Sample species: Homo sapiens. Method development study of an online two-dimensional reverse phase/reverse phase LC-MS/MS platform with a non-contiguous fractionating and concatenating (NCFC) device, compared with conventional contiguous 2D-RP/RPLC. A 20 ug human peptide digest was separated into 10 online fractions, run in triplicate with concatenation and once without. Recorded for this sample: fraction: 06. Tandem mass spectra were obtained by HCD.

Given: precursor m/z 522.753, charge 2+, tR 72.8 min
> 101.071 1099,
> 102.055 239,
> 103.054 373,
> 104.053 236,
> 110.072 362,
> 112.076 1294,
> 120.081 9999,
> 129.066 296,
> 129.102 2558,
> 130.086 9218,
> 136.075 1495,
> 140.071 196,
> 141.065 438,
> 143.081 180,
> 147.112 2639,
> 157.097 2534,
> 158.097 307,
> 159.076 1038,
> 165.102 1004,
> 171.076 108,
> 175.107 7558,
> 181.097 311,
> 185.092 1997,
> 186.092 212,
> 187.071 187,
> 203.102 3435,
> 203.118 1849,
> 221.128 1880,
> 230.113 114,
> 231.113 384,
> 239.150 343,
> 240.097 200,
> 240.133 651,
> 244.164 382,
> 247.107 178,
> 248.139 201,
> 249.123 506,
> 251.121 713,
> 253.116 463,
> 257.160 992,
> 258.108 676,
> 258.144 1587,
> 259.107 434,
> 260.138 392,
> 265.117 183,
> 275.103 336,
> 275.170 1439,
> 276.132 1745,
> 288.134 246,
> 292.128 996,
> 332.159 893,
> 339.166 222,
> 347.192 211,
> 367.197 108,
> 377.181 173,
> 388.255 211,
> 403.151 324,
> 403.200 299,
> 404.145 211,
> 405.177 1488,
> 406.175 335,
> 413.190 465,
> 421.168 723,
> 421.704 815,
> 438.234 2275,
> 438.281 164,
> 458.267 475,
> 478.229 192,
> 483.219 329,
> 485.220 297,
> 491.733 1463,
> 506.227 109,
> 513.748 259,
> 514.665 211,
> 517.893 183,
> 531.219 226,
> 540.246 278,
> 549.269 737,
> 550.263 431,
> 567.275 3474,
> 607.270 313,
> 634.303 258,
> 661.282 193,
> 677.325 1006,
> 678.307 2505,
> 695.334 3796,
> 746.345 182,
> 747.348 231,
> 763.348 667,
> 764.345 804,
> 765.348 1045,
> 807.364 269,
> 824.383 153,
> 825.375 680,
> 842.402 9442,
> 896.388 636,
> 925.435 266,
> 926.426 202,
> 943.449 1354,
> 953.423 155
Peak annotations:
147.112  y1
275.170  y2
438.234  y3
567.275  y4
695.334  y5
842.402  y6
421.704  y6++
943.449  y7
203.102  b2
478.229  b4
607.270  b5
129.102  y1-H2O
130.086  y1-NH3
257.160  y2-H2O
258.144  y2-NH3
549.269  y4-H2O
677.325  y5-H2O
678.307  y5-NH3
339.166  y5-H2O++
825.375  y6-NH3
413.190  y6-NH3++
925.435  y7-H2O
926.426  y7-NH3
185.092  b2-H2O
332.159  b3-H2O
175.107  a2
513.748  precursor-H2O++
221.128  internal TF-CO
230.113  internal QE-CO
231.113  internal TF-H2O
240.097  internal QE-H2O
248.139  internal FQ-CO
249.123  internal TF
258.108  internal QE
276.132  internal FQ
292.128  internal YQ
377.181  internal TFQ
405.177  internal FQE
421.168  internal QEY
506.227  internal TFQE
101.071  imm. Q
102.055  imm. E
120.081  imm. F
136.075  imm. Y
Top hit: TTFQEYQK, near certain, 99%
Modified residues: none; Share of listed intensity explained: 76%; Cleavages seen: 7 of 7; Protein's organism: Homo sapiens; Observed mass: 1043.491 Da; Residues whose order the peaks leave open: none